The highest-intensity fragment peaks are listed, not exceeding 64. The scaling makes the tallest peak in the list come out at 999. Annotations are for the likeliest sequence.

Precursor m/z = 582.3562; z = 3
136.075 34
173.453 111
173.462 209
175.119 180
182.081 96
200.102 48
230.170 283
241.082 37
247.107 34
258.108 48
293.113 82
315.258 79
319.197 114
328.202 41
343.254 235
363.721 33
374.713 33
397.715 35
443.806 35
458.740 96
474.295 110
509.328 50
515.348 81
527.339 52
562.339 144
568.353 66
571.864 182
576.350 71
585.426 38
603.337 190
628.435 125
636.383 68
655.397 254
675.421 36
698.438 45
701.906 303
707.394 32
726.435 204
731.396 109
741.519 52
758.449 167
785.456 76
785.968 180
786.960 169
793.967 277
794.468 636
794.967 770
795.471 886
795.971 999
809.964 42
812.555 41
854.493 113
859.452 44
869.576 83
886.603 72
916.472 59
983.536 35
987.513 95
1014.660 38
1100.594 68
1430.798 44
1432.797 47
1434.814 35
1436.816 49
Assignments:
175.119,y1
230.170,intact tag
315.258,a1
343.254,b1
443.806,y6(2+)
474.295,b2
515.348,y2-17
571.864,y8(2+)
576.350,prec-18(3+)
603.337,b3
628.435,y3-17
636.383,y9(2+)
701.906,y10(2+)
731.396,b4
741.519,y4-17
785.968,b10(2+)
812.555,y5-17
859.452,b5
869.576,y6-17
886.603,y6
916.472,b6
987.513,b7
1014.660,y7
1100.594,b8
Sequences that fit:
* [+229.1629]-LMEQQGALLK[+229.1629]R, near certain, 99%
Modifications: a TMT 6/10/11-plex tag on the N-terminus and a TMT 6/10/11-plex tag on K10
Chemical formula: C71[13C]8H139N19[15N]2O20S
Theoretical neutral mass: 1744.0435 Da
Mass error: +1.9 ppm
Cleavages seen: 9 of 10
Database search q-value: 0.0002
Protein: Outer dense fiber protein 2 (ODF2, Q5BJF6)
Position in protein: 286-296
Observed mass: 1744.047 Da
Stretches of unproven order: L9-K10

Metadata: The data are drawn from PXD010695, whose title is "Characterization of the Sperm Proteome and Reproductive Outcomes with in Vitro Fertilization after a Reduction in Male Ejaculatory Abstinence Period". The specimen is from Homo sapiens. Digest: trypsin. Instrument: Orbitrap Fusion (fragmentation by HCD).